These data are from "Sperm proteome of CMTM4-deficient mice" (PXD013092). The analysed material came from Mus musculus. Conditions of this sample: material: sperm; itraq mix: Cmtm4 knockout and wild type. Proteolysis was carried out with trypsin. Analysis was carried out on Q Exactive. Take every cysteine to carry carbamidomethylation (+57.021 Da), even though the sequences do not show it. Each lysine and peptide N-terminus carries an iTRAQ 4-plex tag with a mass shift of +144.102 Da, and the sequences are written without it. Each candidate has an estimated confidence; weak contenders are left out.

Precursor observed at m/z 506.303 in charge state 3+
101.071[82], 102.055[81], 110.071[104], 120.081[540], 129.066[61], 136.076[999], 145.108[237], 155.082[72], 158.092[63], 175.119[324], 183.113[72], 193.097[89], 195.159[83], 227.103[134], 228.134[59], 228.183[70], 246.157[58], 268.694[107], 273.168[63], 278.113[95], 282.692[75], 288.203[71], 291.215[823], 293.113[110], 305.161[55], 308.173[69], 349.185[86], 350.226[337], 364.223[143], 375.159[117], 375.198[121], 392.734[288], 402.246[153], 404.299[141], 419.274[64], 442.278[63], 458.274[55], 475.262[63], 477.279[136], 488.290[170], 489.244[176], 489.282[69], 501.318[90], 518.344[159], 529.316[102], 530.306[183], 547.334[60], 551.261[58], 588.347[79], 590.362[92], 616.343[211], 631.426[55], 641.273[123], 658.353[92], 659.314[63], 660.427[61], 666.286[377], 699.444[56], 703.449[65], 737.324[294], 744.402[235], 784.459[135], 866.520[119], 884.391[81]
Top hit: TELQQLIQQK
Conf.: 99%
Modifications: only the fixed ones
Elemental formula: C61[13C]6H117N17[15N]2O20
Theoretical neutral mass: 1515.8864 Da
Share of listed intensity explained: 25%
Cleavages seen: 7 of 9
Protein match: Phosphoinositide 3-kinase regulatory subunit 4 (Pik3r4, Q8VD65)
Species: Mus musculus
Observed mass: 1515.887 Da
Order not shown by the fragments: L3-Q4
Peak identities: 291.215 [y1] | 419.274 [y2] | 547.334 [y3] | 246.157 [b1] | 375.198 [b2] | 616.343 [b4] | 744.402 [b5] | 402.246 [y2-NH3] | 530.306 [y3-NH3] | 588.347 [a4] | 101.071 [immonium Q] | 102.055 [immonium E] | 145.108 [tag ion]